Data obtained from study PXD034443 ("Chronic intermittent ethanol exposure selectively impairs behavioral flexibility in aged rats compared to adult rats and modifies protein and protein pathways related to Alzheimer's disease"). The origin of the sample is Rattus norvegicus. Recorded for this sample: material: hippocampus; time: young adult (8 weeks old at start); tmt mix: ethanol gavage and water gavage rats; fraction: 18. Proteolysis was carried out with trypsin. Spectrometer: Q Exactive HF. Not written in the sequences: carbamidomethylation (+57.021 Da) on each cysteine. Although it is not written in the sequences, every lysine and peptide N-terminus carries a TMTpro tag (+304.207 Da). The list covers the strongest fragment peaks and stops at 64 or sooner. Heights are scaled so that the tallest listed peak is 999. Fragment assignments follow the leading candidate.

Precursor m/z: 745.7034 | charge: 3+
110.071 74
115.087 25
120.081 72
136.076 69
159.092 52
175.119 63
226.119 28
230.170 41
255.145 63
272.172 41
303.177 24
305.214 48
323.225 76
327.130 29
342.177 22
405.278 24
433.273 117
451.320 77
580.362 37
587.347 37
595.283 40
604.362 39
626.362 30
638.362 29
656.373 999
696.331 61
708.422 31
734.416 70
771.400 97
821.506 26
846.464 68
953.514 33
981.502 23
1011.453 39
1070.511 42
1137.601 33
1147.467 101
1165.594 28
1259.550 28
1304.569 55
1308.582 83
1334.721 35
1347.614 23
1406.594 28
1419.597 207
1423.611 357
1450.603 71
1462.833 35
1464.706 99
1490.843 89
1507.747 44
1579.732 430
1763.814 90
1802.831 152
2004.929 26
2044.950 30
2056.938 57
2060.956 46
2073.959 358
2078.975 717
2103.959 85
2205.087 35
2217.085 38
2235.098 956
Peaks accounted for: no ion series assigned
ID: unassigned
Measured neutral mass: 2234.088 Da